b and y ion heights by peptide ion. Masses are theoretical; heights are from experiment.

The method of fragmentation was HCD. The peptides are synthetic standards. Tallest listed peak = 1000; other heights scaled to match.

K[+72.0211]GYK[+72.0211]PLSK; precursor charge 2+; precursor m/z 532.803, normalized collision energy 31
147.113[806] y1
234.145[587] y2
258.145[530] b2
311.166[297] b4++
347.229[22] y3
421.208[477] b3
432.745[25] y7++
444.282[1000] y4
459.750[62] b7++
621.324[236] b4
644.398[273] y5
718.377[223] b5
831.461[32] b6
864.483[586] y7
918.493[88] b7

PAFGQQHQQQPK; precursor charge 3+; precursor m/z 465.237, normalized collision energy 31
147.113[139] y1
169.097[850] b2
244.166[973] y2
316.166[67] b3
372.224[182] y3
373.187[63] b4
383.204[124] y6++
383.685[141] b7++
447.714[78] b8++
500.283[121] y4
501.246[38] b5
511.262[67] y8++
511.744[158] b9++
539.773[458] y9++
575.773[60] b10++
613.307[1000] y10++
624.299[3] b11++
628.341[275] y5
629.304[33] b6
648.826[855] y11++
765.400[313] y6
893.459[85] y7
894.422[11] b8
1078.539[124] y9

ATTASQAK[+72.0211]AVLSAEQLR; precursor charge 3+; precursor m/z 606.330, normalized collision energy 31
173.092[208] b2
175.119[639] y1
288.203[264] y2
345.177[30] b4
408.732[43] y7++
416.214[61] b8++
416.262[156] y3
451.733[81] b9++
501.267[21] b10++
545.304[359] y4
557.809[45] b11++
560.267[136] b6
616.341[325] y5
631.305[133] b7
703.373[1000] y6
772.426[24] y14++
816.457[617] y7
831.421[100] b8
902.458[76] b9
915.526[135] y8
986.563[122] y9
1001.526[97] b10
1114.610[45] b11
1186.679[11] y10

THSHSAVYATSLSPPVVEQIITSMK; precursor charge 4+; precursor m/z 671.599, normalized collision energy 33
147.113[244] y1
239.114[97] b2
278.153[121] y2
311.141[131] b6++
360.675[239] b7++
365.185[212] y3
442.206[390] b8++
448.218[42] b13+++
463.205[68] b4
466.233[361] y4
477.725[458] b9++
528.249[130] b10++
550.237[53] b5
571.765[56] b11++
579.317[277] y5
621.274[137] b6
622.850[146] y11++
628.307[33] b12++
671.376[1000] y12++
671.823[79] b13++
692.401[190] y6
720.342[430] b7
720.349[430] b14++
820.460[234] y7
883.406[228] b8
949.502[405] y8
954.443[253] b9
1048.571[308] y9
1147.639[127] y10
1244.692[387] y11
1341.745[100] y12
1342.639[104] b13

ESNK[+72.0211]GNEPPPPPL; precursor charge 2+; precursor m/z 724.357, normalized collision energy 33
229.155[445] y2
326.207[1000] y3
416.178[47] b7++
423.260[708] y4
464.704[75] b8++
513.230[127] b9++
520.313[263] y5
531.241[93] b4
617.366[300] y6
702.305[85] b6
831.348[202] b7
928.401[64] b8
1025.453[109] b9
1122.506[122] b10

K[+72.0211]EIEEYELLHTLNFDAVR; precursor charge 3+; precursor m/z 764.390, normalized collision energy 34
175.119[1000] y1
330.166[170] b2
443.250[245] b3
460.251[52] y4
572.293[93] b4
701.335[323] b5
721.363[62] y6
834.447[444] y7
916.459[127] b14++
973.973[237] b15++
1072.553[840] y9
1185.637[208] y10

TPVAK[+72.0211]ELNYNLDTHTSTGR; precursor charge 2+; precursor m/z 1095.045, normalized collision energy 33
175.119[445] y1
199.108[452] b2
298.176[337] b3
333.188[241] y3
369.213[777] b4
420.220[237] y4
521.268[212] y5
569.329[347] b5
658.327[278] y6
698.372[349] b6
759.374[1000] y7
811.456[173] b7
874.401[395] y8
925.499[183] b8
987.485[213] y9
1044.521[151] y18++
1101.528[540] y10
1264.592[579] y11
1378.635[754] y12
1491.719[712] y13
1620.761[713] y14
1820.877[247] y15
1891.914[241] y16

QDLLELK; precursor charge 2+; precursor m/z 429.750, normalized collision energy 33
147.113[1000] y1
244.093[67] b2
260.197[29] y2
357.177[21] b3
389.239[43] y3
502.324[38] y4
615.408[57] y5

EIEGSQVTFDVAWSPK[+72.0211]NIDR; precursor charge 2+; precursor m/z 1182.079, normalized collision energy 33
175.119[538] y1
243.134[205] b2
290.146[146] y2
403.230[88] y3
517.273[251] y4
814.442[1000] y6
901.474[951] y7
1087.553[754] y8
1158.590[879] y9
1257.659[636] y10
1372.686[503] y11
1519.754[356] y12
1620.802[784] y13
1719.870[321] y14

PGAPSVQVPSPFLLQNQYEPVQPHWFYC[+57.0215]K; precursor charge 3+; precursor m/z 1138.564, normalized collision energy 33
147.113[529] y1
155.081[604] b2
226.119[667] b3
307.143[542] y2
323.171[271] b4
410.203[233] b5
509.272[453] b6
617.275[426] y4
637.330[508] b7
681.327[298] y10++
736.399[917] b8
803.354[292] y5
920.484[352] b10
1037.466[1000] y7
1164.605[296] b12
1361.646[499] y10

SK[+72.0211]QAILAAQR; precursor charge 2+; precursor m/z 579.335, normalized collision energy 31
175.119[256] y1
279.672[2] y5++
288.155[747] b2
303.178[67] y2
374.215[145] y3
416.214[238] b3
435.761[7] y8++
445.252[287] y4
487.251[211] b4
535.819[34] y9++
558.336[586] y5
600.335[52] b5
671.420[338] y6
713.419[13] b6
742.457[645] y7
784.456[4] b7
855.493[16] b8
870.516[1000] y8

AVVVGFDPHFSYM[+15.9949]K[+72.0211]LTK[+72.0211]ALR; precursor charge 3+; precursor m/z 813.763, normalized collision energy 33
171.113[892] b2
175.119[214] y1
270.181[542] b3
288.203[65] y2
330.706[10] y5++
359.240[93] y3
369.250[37] b4
426.271[13] b5
559.356[116] y4
660.404[260] y5
759.405[53] y11++
773.488[149] y6
785.419[99] b8
827.935[134] y12++
876.461[1000] y13++
933.975[28] y14++
973.604[179] y7
1007.509[29] y15++
1036.020[231] y16++
1085.554[222] y17++
1120.639[77] y8
1135.088[67] y18++
1283.703[90] y9
1370.735[348] y10
1517.803[290] y11
1654.862[26] y12
1751.915[23] y13

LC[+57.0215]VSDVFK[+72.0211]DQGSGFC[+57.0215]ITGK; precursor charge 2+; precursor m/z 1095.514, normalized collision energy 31
147.113[322] y1
204.134[232] y2
305.182[1000] y3
418.266[299] y4
568.768[121] b9++
806.869[27] b14++
926.440[27] y9
943.427[104] b16++
1021.502[59] b8
1054.499[13] y10
1136.529[58] b9
1321.609[135] b11
1408.641[13] b12
1516.710[22] y13
1612.731[127] b14